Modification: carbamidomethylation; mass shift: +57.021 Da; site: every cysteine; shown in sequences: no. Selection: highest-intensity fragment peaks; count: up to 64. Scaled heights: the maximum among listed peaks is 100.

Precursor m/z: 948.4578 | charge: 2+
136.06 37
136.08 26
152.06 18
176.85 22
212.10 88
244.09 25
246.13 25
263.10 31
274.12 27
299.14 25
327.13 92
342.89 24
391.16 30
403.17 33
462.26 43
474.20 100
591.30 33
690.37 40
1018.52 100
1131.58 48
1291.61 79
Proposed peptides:
1. FDQTICLEQAVESVEK: 0.99
Modifications: only the fixed ones | Formula: C81H130N20O30S | Theoretical neutral mass: 1894.8982 Da | Precursor error: +1.5 ppm | Intensity explained: 61% | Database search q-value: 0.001 | Organism: Bacillus subtilis
Explained peaks: 462.26 (y4), 591.30 (y5 +E), 690.37 (y6 +V), 1018.52 (y9 +EQA), 1131.58 (y10 +L), 1291.61 (y11 +C), 263.10 (b2 +FD), 391.16 (b3 +Q), 474.20 (b4-H2O), 244.09 (int(DQ)), 246.13 (int(IC-CO)), 274.12 (int(IC))

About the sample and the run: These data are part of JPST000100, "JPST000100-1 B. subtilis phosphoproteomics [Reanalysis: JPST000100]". Source species: Bacillus subtilis. Sample details: extract: phosphopeptide enrichment. For digestion, trypsin was used. The instrument was TripleTOF 5600.